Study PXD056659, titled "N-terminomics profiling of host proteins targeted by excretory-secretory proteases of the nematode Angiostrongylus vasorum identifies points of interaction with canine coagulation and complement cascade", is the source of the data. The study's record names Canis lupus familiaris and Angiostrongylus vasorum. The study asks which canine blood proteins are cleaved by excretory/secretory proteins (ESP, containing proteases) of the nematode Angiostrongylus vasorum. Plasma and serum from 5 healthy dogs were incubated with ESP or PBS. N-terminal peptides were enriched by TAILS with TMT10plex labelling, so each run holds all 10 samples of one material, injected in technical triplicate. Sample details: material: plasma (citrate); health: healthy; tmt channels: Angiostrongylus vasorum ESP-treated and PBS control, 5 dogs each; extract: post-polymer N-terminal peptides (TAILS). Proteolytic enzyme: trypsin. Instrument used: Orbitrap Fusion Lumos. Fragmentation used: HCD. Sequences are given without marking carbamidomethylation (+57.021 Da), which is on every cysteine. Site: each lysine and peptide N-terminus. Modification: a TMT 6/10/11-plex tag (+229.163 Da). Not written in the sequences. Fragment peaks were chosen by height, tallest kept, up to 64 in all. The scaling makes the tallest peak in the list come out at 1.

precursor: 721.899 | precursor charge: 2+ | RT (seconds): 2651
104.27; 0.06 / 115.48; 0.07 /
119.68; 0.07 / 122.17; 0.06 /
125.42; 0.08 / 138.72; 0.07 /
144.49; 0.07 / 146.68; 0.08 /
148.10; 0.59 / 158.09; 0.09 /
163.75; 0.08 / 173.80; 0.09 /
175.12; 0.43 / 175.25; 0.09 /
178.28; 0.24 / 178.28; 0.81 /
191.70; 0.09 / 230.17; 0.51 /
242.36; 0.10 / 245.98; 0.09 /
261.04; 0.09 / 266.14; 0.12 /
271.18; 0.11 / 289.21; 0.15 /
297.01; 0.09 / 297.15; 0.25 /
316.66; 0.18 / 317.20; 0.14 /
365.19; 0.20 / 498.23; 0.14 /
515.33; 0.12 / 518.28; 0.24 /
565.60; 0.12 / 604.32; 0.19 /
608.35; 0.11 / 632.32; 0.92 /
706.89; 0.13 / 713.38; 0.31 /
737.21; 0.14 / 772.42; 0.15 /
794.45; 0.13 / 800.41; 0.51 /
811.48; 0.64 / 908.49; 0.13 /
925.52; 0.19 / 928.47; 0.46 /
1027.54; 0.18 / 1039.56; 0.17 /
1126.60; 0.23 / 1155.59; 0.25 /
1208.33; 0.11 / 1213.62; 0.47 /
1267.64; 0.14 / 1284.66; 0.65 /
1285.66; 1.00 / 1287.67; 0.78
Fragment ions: {"y1": 175.12, "y4": 515.33, "y7": 811.48, "y8": 925.52, "y9": 1039.56, "y10": 1126.60, "b1": 317.20, "b3": 518.28, "b4": 632.32, "b6": 800.41, "b7": 928.47, "b8": 1027.54, "b9": 1155.59, "y1-NH3": 158.09, "y2-NH3": 271.18, "y7-NH3": 794.45, "y8-NH3": 908.49, "a1": 289.21, "a4": 604.32, "a6": 772.42, "parent-NH3++": 713.38, "int PAQ": 297.15, "whole tag": 230.17}
Possible sequences:
- SSNNPAQVQLR (confidence 99%)
Chemical formula: C57[13C]4H104N19[15N]O20
Bonds covered: 9 of 10
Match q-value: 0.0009
Precursor neutral mass: 1441.783 Da
Peptide ends: one end was not made by the enzyme